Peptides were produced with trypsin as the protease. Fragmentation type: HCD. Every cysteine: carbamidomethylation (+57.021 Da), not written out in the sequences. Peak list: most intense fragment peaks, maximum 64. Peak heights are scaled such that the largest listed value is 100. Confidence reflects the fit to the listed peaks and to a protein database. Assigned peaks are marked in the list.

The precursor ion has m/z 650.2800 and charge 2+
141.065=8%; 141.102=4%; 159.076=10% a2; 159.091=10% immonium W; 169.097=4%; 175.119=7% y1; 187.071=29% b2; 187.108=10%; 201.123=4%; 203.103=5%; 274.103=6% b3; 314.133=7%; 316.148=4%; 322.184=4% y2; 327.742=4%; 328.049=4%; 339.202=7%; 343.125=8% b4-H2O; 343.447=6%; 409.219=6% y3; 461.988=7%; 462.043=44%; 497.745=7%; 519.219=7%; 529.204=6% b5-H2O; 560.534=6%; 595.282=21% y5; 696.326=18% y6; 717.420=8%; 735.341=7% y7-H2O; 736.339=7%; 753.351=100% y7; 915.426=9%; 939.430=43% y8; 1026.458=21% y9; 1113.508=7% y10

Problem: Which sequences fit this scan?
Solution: GQ(deam)SSWGTGESFR
How sure: 90%
Lower-ranked matches: n/a

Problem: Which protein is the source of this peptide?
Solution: Lamin-B2 (LMNB2, Q03252), residues 550 to 561.

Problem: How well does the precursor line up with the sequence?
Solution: Since the calculated m/z is 650.2836, the error works out to -5.6 ppm.

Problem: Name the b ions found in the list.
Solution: b2 and b3.